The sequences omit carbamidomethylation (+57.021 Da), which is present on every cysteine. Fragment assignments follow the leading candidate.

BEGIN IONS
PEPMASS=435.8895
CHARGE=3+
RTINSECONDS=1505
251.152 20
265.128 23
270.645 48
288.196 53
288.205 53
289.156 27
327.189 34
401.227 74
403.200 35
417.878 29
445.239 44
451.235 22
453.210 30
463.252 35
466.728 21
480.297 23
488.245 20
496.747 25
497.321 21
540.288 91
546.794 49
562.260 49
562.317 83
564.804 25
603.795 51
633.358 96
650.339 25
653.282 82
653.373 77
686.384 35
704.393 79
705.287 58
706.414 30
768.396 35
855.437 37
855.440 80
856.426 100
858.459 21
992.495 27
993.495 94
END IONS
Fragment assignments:
ion	m/z
y2	288.205
y4	540.288
y4++	270.645
y5	653.373
y5++	327.189
y6	768.396
y7	855.437
y8	992.495
y8++	496.747
y10++	603.795
b4	451.235
b6	653.282
y8-NH3++	488.245
int HSDL	453.210
Suggested sequence: VDVHSDLHDIR - 0.99
Modified residues: none
Molecular formula: C55H88N18O19
Theoretical neutral mass: 1304.6473 Da
Share of listed intensity explained: 34%
Bond coverage: 7 of 10
Measured neutral mass: 1304.647 Da

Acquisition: Organism: Flavobacterium johnsoniae. Experimental condition: medium: CYE medium. Protease: trypsin. Recorded on timsTOF Pro.